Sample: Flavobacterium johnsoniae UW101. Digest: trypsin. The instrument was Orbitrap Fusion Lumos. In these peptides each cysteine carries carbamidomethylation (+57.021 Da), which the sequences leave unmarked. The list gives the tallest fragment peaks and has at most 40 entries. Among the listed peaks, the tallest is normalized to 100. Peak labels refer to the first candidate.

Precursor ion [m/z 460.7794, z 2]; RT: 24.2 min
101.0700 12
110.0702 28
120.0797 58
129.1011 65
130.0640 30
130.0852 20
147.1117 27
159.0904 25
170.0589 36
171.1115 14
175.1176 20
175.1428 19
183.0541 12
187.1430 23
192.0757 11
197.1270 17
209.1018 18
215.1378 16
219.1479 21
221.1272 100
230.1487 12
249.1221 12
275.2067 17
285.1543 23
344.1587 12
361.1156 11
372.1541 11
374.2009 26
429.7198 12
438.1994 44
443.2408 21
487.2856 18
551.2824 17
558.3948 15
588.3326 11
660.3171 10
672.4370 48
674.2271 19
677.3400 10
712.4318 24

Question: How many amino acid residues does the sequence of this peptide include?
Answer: 8 residues in total.

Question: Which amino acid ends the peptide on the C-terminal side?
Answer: Lysine (K).

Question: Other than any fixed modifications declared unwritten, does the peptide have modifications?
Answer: No reportable modification.

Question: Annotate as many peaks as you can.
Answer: {"120.0797": "imm(F)", "129.1011": "y1-H2O", "130.0852": "y1-NH3", "147.1117": "y1", "221.1272": "a2", "249.1221": "b2", "275.2067": "y2", "285.1543": "int NGL", "558.3948": "y5", "672.4370": "y6"}

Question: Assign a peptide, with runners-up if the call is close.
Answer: TFNGLLKK [highly likely, 95%]

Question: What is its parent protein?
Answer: histidine kinase (Fjoh_4479, A5FBD1), residues 293 to 300.

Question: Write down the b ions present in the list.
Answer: b2.

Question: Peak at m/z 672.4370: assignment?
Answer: At m/z 672.4370: y6, corresponding to the last 6 residues (NGLLKK), charge 1+.

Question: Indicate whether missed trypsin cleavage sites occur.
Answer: 1 in total, after K7.